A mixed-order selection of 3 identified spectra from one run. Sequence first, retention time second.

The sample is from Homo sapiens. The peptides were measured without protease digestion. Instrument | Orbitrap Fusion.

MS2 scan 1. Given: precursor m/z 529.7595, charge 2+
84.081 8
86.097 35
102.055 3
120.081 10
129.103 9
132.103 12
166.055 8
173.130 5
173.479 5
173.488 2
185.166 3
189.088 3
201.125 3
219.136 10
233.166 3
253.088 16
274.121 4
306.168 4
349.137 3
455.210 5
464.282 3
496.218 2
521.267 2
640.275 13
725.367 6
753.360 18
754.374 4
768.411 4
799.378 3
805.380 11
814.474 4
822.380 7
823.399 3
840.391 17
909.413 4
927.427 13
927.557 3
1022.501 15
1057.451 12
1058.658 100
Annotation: 132.10 y1 | 219.14 y2 | 306.17 y3 | 201.13 b2 | 640.28 b5 | 753.36 b6 | 840.39 b7 | 927.43 b8 | 822.38 b7-H2O | 909.41 b8-H2O | 173.13 a2 | 86.10 imm L/I | 102.06 imm E
Matches:
1) TVYM[Oxidation]ELSSL: 0.95
RT (min): 57.2

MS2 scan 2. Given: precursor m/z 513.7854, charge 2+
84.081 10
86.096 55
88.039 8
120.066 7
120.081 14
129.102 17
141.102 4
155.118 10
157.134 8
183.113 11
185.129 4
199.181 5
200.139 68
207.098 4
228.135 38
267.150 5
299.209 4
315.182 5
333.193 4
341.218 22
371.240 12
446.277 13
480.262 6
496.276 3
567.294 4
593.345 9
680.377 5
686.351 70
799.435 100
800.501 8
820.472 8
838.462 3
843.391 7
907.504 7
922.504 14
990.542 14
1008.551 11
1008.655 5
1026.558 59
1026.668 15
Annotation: 120.07 y1 | 207.10 y2 | 686.35 y6 | 799.44 y7 | 228.14 b2 | 341.22 b3 | 820.47 b7 | 907.50 b8 | 200.14 a2 | 1026.56 precursor | 299.21 int. IGK | 333.19 int. GKF | 446.28 int. IGKF | 480.26 int. GKFF | 84.08 imm K-NH3 | 86.10 imm L/I | 120.08 imm F
Matches:
1) NLIGKFFST: 0.99
RT (min): 82.1

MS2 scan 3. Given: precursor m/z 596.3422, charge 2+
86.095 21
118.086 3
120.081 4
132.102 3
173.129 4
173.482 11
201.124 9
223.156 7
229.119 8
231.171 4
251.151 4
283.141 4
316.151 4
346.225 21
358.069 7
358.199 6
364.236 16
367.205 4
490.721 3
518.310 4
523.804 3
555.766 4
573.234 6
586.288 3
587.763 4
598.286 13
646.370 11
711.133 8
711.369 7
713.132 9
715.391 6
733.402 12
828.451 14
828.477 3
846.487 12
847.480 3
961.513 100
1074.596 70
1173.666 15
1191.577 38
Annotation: 118.09 y1 | 231.17 y2 | 828.45 y8 | 251.15 b2 | 364.24 b3 | 518.31 b5 | 646.37 b6 | 733.40 b7 | 367.21 b7++ | 846.49 b8 | 961.51 b9 | 1074.60 b10 | 346.23 b3-H2O | 715.39 b7-H2O | 358.20 b7-H2O++ | 828.48 b8-H2O | 223.16 a2 | 173.13 int. SI-CO | 201.12 int. SI | 229.12 int. ID | 283.14 int. PGQ | 316.15 int. SID | 598.29 int. PGQSID | 86.10 imm L/I
Matches:
1) HILPGQSIDLV: 0.99
RT (min): 76.5